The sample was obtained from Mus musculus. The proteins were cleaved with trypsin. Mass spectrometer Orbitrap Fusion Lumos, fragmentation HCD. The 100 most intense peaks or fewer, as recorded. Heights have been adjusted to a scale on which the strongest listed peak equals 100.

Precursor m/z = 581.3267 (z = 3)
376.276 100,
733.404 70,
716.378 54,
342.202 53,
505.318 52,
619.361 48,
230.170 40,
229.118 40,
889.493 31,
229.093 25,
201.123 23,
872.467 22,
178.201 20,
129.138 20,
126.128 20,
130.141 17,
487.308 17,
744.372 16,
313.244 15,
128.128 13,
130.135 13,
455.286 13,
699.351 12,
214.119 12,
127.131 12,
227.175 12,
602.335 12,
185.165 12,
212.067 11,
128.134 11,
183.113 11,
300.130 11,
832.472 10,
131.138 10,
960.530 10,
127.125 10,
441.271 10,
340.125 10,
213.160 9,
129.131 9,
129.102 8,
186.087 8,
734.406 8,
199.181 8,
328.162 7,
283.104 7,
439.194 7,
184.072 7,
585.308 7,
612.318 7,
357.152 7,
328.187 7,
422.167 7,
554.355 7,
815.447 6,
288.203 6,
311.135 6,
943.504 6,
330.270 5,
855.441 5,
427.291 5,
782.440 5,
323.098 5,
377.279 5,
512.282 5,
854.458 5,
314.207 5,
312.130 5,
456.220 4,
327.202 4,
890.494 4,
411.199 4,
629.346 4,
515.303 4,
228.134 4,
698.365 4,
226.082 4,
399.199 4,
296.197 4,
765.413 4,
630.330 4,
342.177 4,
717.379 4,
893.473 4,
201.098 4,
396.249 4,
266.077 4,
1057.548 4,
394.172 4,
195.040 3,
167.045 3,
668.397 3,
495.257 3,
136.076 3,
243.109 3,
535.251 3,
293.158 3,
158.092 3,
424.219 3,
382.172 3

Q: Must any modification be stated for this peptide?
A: Yes, namely a TMT 6/10/11-plex tag on K14.

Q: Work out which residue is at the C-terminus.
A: The residue is lysine (K).

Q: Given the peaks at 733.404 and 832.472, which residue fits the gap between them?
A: The separation is 99.068, consistent with valine (V) at residue mass 99.068.

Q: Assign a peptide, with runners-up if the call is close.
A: LDILVNNAGVNNEK[TMT6plex], 0.99

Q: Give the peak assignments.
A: 126.13 -> reporter; 127.13 -> reporter; 127.13 -> reporter; 128.13 -> reporter; 128.13 -> reporter; 129.13 -> reporter; 129.14 -> reporter; 130.14 -> reporter; 130.14 -> reporter; 131.14 -> reporter; 158.09 -> int(NA-CO); 185.17 -> int(LV-CO); 186.09 -> int(NA); 199.18 -> int(IL-CO); 201.10 -> int(NN-CO); 201.12 -> a2; 213.16 -> int(LV); 214.12 -> int(VN); 227.18 -> int(IL); 228.13 -> int(AGV); 229.09 -> int(NN); 229.12 -> b2; 230.17 -> tag ion; 243.11 -> int(NAG); 300.13 -> int(NNA); 314.21 -> a3; 327.20 -> int(LVN); 328.16 -> int(VNN); 342.18 -> int(NAGV); 342.20 -> b3; 357.15 -> int(NNAG); 376.28 -> y1; 377.28 -> y1 iso1; 399.20 -> int(VNNA); 427.29 -> a4; 441.27 -> int(DILV); 455.29 -> b4; 487.31 -> y2-H2O; 505.32 -> y2; 554.36 -> b5; 602.34 -> y3-NH3; 619.36 -> y3; 668.40 -> b6; 716.38 -> y4-NH3; 717.38 -> y4-NH3 iso1; 733.40 -> y4; 734.41 -> y4 iso1; 765.41 -> b7-NH3; 782.44 -> b7; 815.45 -> y5-NH3; 832.47 -> y5; 872.47 -> y6-NH3; 889.49 -> y6; 890.49 -> y6 iso1; 893.47 -> b9-NH3; 943.50 -> y7-NH3; 960.53 -> y7; 1057.55 -> y8-NH3

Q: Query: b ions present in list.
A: b2, b3, b4, b5, b6 and b7.